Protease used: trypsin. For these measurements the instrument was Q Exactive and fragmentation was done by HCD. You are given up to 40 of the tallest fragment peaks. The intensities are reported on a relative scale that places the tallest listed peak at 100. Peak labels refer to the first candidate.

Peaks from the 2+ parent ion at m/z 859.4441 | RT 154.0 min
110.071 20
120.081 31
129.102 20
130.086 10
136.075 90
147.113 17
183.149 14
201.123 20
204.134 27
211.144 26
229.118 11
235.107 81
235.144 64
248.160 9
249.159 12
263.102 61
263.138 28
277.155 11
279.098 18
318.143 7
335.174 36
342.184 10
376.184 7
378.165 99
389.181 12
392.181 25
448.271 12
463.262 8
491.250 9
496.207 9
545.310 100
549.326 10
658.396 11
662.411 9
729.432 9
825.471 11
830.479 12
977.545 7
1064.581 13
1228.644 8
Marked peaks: 147.113 (y1 +K); 204.134 (y2 +G); 335.174 (y3 +M); 545.310 (y5 +PL); 658.396 (y6 +L); 729.432 (y7 +A); 830.479 (y8 +T); 977.545 (y9 +F); 1064.581 (y10 +S); 263.138 (b2 +VY); 378.165 (b3 +D); 491.250 (b4 +L); 129.102 (y1-18); 130.086 (y1-17); 235.144 (a2); 183.149 (internal-LP-28); 201.123 (internal-DL-28); 211.144 (internal-LP); 229.118 (internal-DL); 235.107 (internal-SF); 249.159 (internal-LY-28); 277.155 (internal-LY); 279.098 (internal-YD); 342.184 (internal-PLM); 392.181 (internal-YDL); 120.081 (F immonium); 136.075 (Y immonium)
ID: VYDLYSFTALPLMGK [0.99]
PTMs: none
Elemental formula: C82H124N16O22S
Calculated mass: 1716.8797 Da
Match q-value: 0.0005
Observed mass: 1716.874 Da
Order not fixed by the main ion series: V1-Y2, P11-L12